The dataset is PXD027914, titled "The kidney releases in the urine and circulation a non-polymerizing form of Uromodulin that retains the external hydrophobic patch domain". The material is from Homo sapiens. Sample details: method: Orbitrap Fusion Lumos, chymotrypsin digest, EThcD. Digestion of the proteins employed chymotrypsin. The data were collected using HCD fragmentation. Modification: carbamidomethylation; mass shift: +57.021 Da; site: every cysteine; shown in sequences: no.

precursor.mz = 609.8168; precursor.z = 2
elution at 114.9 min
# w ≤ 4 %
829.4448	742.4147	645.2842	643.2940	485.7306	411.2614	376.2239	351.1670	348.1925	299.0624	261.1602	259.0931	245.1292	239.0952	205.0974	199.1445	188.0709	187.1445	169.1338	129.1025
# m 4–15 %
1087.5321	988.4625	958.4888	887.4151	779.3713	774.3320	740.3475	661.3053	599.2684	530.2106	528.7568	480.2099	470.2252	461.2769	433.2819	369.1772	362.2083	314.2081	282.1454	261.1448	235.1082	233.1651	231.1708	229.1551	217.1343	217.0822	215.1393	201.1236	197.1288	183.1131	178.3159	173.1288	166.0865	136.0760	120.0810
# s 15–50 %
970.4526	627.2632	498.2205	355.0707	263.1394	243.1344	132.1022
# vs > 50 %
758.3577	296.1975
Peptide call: VTLFPPSSEEL, probability 0.65 / LTVFPPSSEEL, probability 0.35
The fragments do not clearly separate these candidates.
Precursor neutral mass: 1217.619 Da
Fragment annotation (best match): 120.0810 F immonium, 132.1022 y1, 173.1288 a2, 183.1131 b2-H2O, 187.1445 int(TL-CO), 197.1288 int(TL-H2O), 201.1236 b2, 215.1393 int(TL), 217.0822 int(SE), 217.1343 int(FP-CO), 233.1651 int(LF-CO), 243.1344 y2-H2O, 245.1292 int(FP), 259.0931 int(EE), 261.1448 y2, 261.1602 int(LF), 282.1454 int(PPS), 296.1975 b3-H2O, 314.2081 b3, 362.2083 int(TLF), 369.1772 int(PPSS), 433.2819 a4, 461.2769 b4, 498.2205 int(PPSSE), 530.2106 int(PSSEE), 627.2632 int(PPSSEE), 643.2940 y6-H2O, 661.3053 y6, 740.3475 y7-H2O, 742.4147 b7, 758.3577 y7, 829.4448 b8, 887.4151 y8-H2O, 958.4888 b9, 1087.5321 b10